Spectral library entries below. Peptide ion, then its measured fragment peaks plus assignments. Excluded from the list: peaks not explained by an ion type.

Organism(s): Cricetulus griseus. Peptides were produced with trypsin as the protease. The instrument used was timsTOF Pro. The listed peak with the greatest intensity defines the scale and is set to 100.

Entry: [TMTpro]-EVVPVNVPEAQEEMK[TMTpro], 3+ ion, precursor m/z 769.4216
632.391 100.0 "b3"
942.556 33.8 "b6"
711.402 24.9 "y3"
533.327 22.4 "b2"
1265.631 22.2 "y8"
840.447 21.4 "y4"
828.512 21.1 "b5"
1041.622 19.5 "b7"
199.109 13.3 "internal-PE-CO"
582.358 12.4 "y2"
451.322 11.4 "y1"
968.504 9.3 "y5"
604.398 5.9 "a3"
1039.554 5.6 "y6"
426.197 5.5 "internal-PEAQ"
951.478 5.1 "y5-NH3"
227.102 4.8 "internal-PE"
434.254 4.6 "b1"
950.490 3.9 "y5-H2O"
800.515 3.7 "a5"
684.285 3.0 "internal-PEAQEE"
1595.858 3.0 "b12"
822.427 2.4 "y4-H2O"
505.329 2.2 "a2"
1248.600 1.9 "y8-NH3"
614.379 1.9 "b3-H2O"
624.808 1.7 "y8-NH3^2+"
Confidence: 99%

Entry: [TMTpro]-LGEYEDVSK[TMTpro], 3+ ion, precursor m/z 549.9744
136.076 100.0 "Imm-Y"
604.363 46.1 "b3"
538.351 30.9 "y2"
418.301 12.3 "b1"
767.417 10.9 "b4"
475.322 10.9 "b2"
451.323 9.9 "y1"
390.303 8.2 "a1"
576.369 5.2 "a3"
578.302 3.9 "y7-H2O^2+"
1011.478 3.8 "b6"
896.474 2.7 "b5"
868.474 2.7 "a5"
Confidence: 99%

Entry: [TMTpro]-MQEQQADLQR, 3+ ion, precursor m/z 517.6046
436.255 100.0 "b1"
564.312 47.3 "b2"
602.323 46.5 "y5"
730.384 37.8 "y6"
408.260 37.4 "a1"
416.262 36.3 "y3"
315.127 32.7 "internal-QAD"
693.355 32.5 "b3"
175.119 32.2 "y1"
531.288 26.6 "y4"
713.355 21.6 "y6-NH3"
536.320 15.9 "a2"
305.216 15.7 "cleaved tag"
665.359 11.2 "a3"
858.444 10.1 "y7"
514.262 9.6 "y4-NH3"
712.375 9.3 "y6-H2O"
286.151 9.1 "y2-NH3"
547.283 5.8 "b2-NH3"
Confidence: 99%

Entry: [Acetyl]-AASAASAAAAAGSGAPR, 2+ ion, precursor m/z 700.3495
986.499 100.0 "y12"
159.077 82.4 "internal-AS"
828.434 76.6 "y10"
143.083 73.2 "internal-AA"
757.395 72.0 "y9"
686.358 61.6 "y8"
185.094 58.2 "b2"
899.470 51.1 "y11"
115.087 37.2 "internal-AA-CO"
325.151 30.6 "b4-H2O"
1057.545 29.3 "y13"
615.322 24.9 "y7"
254.117 22.5 "b3-H2O"
175.120 21.9 "y1"
544.286 21.5 "y6"
157.099 18.9 "a2"
343.164 13.9 "b4"
167.081 11.2 "b2-H2O"
554.256 10.2 "b7-H2O"
230.116 8.8 "internal-ASA"
483.220 8.7 "b6-H2O"
1040.527 7.6 "y13-NH3"
226.118 6.4 "internal-GAP"
414.194 5.5 "b5"
1128.584 4.9 "y14"
1215.605 4.8 "y15"
400.231 4.3 "y4"
527.267 2.8 "y6-NH3"
Confidence: 99%